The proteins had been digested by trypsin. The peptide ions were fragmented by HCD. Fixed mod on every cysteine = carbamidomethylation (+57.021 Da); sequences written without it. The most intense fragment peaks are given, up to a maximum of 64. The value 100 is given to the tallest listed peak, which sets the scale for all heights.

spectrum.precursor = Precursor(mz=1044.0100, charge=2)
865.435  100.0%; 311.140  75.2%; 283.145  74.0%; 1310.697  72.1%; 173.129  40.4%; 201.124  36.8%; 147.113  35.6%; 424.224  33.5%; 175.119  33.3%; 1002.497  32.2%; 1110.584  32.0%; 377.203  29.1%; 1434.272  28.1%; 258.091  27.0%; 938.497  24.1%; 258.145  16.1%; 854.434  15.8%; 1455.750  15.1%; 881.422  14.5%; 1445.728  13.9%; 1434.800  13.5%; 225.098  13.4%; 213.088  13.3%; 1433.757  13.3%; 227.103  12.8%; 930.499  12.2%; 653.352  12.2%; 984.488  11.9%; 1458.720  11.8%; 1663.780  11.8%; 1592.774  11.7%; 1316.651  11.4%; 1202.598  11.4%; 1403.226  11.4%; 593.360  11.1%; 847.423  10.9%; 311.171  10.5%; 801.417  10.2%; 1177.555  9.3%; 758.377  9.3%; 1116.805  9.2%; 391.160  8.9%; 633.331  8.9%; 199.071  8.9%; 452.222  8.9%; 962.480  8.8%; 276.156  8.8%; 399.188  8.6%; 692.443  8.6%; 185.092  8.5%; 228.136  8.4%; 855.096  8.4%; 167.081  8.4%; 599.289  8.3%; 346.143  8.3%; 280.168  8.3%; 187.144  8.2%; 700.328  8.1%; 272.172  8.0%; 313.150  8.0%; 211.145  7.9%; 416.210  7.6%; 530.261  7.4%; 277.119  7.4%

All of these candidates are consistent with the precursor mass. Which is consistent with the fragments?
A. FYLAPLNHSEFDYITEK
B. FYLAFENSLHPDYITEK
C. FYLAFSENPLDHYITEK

B.

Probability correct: 99%
Fragment annotation: 147.11 [y1+] | 173.13 [int(SL-CO)] | 185.09 [int(PD-CO)] | 201.12 [int(SL)] | 213.09 [int(PD)] | 258.15 [y2-H2O+] | 276.16 [y2+] | 277.12 [int(FE)] | 283.15 [a2+] | 311.14 [b2+] | 377.20 [y3+] | 391.16 [int(FEN)] | 424.22 [b3+] | 653.35 [y5+] | 847.42 [y7-H2O+] | 865.44 [y7+] | 984.49 [y8-H2O+] | 1002.50 [y8+] | 1202.60 [y10+] | 1316.65 [y11+] | 1592.77 [y13+] | 1663.78 [y14+]